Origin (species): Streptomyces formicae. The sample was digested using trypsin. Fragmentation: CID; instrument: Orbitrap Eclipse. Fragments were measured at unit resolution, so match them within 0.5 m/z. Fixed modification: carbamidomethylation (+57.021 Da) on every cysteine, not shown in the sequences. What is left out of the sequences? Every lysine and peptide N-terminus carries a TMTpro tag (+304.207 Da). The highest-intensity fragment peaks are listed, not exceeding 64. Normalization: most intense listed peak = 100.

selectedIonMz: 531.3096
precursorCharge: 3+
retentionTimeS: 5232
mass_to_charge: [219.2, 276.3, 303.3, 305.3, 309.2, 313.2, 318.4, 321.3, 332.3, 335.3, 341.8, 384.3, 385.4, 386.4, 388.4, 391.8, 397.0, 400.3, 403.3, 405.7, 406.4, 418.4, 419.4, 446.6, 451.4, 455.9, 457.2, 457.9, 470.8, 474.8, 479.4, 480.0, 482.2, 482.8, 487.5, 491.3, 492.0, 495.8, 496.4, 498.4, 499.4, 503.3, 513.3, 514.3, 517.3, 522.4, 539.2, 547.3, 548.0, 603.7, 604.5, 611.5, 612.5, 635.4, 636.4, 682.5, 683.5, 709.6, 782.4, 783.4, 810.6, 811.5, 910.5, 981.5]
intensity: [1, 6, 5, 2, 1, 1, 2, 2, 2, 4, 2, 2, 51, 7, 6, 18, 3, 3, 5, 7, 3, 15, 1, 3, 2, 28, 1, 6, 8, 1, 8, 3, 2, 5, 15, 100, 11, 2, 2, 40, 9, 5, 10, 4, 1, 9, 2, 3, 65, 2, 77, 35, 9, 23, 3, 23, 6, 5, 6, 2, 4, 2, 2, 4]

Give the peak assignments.
491.3 [b6²⁺]; 604.5 [b8²⁺]; 548.0 [b7²⁺]; 385.4 [y3]; 498.4 [y4]; 611.5 [y5]; 455.9 [b5²⁺]; 635.4 [b3]; 682.5 [y6]; 391.8 [b4²⁺]; 612.5 [y5+i]; 499.4 [y4+i]; 479.4 [y8²⁺]; 405.7 [y7²⁺]; 386.4 [y3+i]; 683.5 [y6+i]; 782.4 [b4]; 709.6 [b10²⁺]; 981.5 [b6]; 810.6 [y7]; 636.4 [b3+i]; 910.5 [b5]; 783.4 [b4+i]; 811.5 [y7+i]

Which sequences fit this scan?
NSEFQALLPIR
Match confidence: 0.99

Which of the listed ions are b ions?
b3, b4, b5, b6, b7, b8 and b10.

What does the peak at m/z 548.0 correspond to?
m/z 548.0 is due to b7²⁺, that is, the first 7 residues (NSEFQAL), charge 2+.

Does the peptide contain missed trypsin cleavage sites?
Missed sites: 0.